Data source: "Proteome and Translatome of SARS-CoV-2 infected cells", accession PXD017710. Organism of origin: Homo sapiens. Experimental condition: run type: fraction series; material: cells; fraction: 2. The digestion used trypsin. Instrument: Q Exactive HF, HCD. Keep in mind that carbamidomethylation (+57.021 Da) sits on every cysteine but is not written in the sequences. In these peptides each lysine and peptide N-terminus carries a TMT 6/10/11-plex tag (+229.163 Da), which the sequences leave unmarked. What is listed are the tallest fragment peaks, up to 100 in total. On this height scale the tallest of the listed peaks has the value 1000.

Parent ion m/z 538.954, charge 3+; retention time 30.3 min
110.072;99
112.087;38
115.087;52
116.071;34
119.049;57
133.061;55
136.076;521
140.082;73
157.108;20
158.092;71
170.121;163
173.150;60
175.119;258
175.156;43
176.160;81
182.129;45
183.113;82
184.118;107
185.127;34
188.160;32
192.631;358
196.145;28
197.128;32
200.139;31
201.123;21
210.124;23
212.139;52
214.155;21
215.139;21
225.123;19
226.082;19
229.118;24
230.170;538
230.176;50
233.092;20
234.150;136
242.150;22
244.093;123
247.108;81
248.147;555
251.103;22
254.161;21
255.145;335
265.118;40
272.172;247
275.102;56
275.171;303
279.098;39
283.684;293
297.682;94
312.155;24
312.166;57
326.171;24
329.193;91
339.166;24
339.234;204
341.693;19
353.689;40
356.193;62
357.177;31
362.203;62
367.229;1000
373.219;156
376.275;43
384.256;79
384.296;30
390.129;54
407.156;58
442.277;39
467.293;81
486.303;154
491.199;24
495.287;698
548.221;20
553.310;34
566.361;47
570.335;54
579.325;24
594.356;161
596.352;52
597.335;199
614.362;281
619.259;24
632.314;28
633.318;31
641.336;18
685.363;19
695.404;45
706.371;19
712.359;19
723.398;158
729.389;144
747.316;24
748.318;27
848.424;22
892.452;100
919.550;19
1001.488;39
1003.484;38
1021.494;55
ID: HQVEYDQLTPR
Chance of being right: 99%
PTMs: only the fixed ones
Share of listed intensity explained: 69%
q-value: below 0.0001
Measured neutral mass: 1613.840 Da
Order not fixed by the main ion series: none
Assignments: immonium H = 110.072, immonium R-NH3 = 112.087, immonium Y = 136.076, y1-H2O = 157.108, y1-NH3 = 158.092, y1 = 175.119, b1^2 = 184.118, int LT-H2O = 197.128, int VE-CO = 201.123, int QL-CO = 214.155, int LT = 215.139, int VE = 229.118, whole tag = 230.170, int QL = 242.150, int DQ = 244.093, b2^2 = 248.147, int YD-CO = 251.103, y2-H2O = 254.161, y2-NH3 = 255.145, y2 = 272.172, int YD = 279.098, b3^2 = 297.682, int QVE-H2O = 339.166, a1 = 339.234, b4-NH3^2 = 353.689, y3-NH3 = 356.193, int QVE = 357.177, b4^2 = 362.203, b1 = 367.229, y3 = 373.219, int YDQ = 407.156, a2 = 467.293, y4 = 486.303, b2 = 495.287, a3 = 566.361, b3 = 594.356, y5-H2O = 596.352, y5-NH3 = 597.335, y5 = 614.362, a4 = 695.404, b4-NH3 = 706.371, y6-NH3 = 712.359, b4 = 723.398, y6 = 729.389, y7 = 892.452, b6 = 1001.488, y8-H2O = 1003.484, y8 = 1021.494